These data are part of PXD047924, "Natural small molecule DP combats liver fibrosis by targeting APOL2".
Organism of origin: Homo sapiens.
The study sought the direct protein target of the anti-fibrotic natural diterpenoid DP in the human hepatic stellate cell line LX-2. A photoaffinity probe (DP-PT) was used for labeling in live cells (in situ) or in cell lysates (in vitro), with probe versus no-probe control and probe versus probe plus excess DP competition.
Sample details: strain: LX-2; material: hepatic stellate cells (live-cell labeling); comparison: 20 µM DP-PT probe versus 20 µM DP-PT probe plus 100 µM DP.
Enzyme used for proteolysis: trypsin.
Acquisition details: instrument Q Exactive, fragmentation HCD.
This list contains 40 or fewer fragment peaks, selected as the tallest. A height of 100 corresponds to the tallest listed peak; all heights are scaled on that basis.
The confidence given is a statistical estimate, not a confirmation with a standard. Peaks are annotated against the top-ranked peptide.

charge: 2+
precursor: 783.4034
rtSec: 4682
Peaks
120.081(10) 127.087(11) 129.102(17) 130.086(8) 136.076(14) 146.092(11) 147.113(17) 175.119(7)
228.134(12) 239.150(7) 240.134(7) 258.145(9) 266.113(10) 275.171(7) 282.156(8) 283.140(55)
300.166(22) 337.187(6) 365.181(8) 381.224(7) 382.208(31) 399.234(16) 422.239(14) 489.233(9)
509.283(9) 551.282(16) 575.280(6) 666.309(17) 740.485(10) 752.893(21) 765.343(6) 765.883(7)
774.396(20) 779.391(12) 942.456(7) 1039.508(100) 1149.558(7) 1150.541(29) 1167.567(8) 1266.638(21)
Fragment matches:
- 120.081: imm(F)
- 129.102: y1-H2O
- 130.086: y1-NH3
- 136.076: imm(Y)
- 147.113: y1
- 228.134: int(VQ)
- 258.145: y2-NH3
- 275.171: y2
- 282.156: b2-H2O
- 283.140: b2-NH3
- 300.166: b2
- 381.224: b3-H2O
- 382.208: b3-NH3
- 399.234: b3
- 422.239: y3
- 489.233: int(PYLD)
- 509.283: b4-H2O
- 551.282: y4
- 575.280: y9-H2O 2+
- 666.309: y5
- 765.343: int(PYLDEF)
- 774.396: parent-H2O 2+
- 779.391: y6
- 942.456: y7
- 1039.508: y8
- 1149.558: y9-H2O
- 1150.541: y9-NH3
- 1167.567: y9
- 1266.638: y10
Leading candidate: QK[Carbamyl]VQPYLDEFQK
Estimated confidence: favoured, 65%
Competing matches: [Carbamyl]-QKVQPYLDEFQK, outside chance, 20%
The peaks do not settle the modification site.
Taxon: Bos taurus